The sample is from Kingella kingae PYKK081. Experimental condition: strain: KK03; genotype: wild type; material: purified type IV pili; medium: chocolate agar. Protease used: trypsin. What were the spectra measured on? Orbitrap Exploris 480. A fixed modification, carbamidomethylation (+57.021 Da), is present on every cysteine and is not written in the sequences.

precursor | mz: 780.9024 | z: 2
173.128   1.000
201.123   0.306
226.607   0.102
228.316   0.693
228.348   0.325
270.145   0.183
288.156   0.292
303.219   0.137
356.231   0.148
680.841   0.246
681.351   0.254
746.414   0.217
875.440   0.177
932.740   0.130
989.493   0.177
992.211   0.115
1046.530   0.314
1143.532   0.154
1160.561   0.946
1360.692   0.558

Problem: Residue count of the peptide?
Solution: 15 residues in total.

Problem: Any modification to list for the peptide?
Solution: None.

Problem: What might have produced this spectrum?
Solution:
1) TVSINGNESDAAVRK: very strong, 99%

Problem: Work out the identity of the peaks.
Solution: {"303.219": "y2", "746.414": "y7", "989.493": "y9", "1046.530": "y10", "1160.561": "y11", "1360.692": "y13", "680.841": "y13^2", "201.123": "b2", "288.156": "b3", "1143.532": "y11-NH3", "270.145": "b3-H2O", "173.128": "a2"}

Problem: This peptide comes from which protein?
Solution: Type II secretion system protein H (fimA, A0AAX2J444), residues 115 to 129.

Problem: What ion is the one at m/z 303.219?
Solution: The ion y2 gives the peak at m/z 303.219; it corresponds to the last 2 residues (RK), charge 1+.